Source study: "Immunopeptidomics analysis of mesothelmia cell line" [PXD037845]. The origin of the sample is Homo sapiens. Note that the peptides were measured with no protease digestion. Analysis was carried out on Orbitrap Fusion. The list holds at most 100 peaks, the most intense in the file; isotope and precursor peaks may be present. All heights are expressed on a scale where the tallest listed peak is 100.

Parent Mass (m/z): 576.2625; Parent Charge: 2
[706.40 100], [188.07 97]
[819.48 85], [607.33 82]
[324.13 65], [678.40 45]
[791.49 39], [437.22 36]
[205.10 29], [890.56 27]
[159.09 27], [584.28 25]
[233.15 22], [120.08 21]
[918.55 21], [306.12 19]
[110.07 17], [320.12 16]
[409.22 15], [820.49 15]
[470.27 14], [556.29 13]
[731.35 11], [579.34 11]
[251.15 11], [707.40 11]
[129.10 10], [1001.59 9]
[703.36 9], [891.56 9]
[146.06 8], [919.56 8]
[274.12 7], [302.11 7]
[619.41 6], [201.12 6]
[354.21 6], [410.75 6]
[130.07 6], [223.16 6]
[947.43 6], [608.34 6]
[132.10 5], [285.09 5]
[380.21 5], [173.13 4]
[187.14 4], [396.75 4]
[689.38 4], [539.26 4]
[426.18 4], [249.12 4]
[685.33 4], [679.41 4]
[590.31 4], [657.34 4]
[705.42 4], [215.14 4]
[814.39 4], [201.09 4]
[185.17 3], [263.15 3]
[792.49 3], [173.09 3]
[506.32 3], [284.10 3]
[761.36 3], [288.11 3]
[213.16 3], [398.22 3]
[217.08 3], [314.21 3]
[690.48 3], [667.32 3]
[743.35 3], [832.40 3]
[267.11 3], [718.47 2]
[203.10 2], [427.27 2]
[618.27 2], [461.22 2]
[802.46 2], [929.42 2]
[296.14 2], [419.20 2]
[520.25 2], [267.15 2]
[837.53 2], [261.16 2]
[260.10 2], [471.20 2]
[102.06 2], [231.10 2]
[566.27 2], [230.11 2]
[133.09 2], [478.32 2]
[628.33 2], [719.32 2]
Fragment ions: 205.10 [y1+], 320.12 [y2+], 324.13 [b3+], 437.22 [b4+], 584.28 [b5+], 731.35 [b6+], 832.40 [b7+], 947.43 [b8+], 302.11 [y2-H2O+], 306.12 [b3-H2O+], 419.20 [b4-H2O+], 566.27 [b5-H2O+], 814.39 [b7-H2O+], 929.42 [b8-H2O+], 296.14 [a3+], 409.22 [a4+], 556.29 [a5+], 703.36 [a6+], 398.22 [int. HLF], 102.06 [imm. E], 110.07 [imm. H], 120.08 [imm. F], 159.09 [imm. W]
Putative peptide: GEHLFFTDW, 99%
Modified residues: none | Formula: C56H70N12O15 | Monoisotopic mass: 1150.5084 Da | Intensity explained: 29% | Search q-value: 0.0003 | Protein match: Low-density lipoprotein receptor-related protein 2 (LRP2, P98164) | Protein positions: 923-931 | Taxon: Homo sapiens
Probably mixed in: AEIRHVLVTL [z=2] - 132.10 [y1+], 201.09 [b2+], 233.15 [y2+], 470.27 [b4+], 607.33 [b5+], 706.40 [b6+], 819.48 [b7+], 837.53 [y7+], 918.55 [b8+]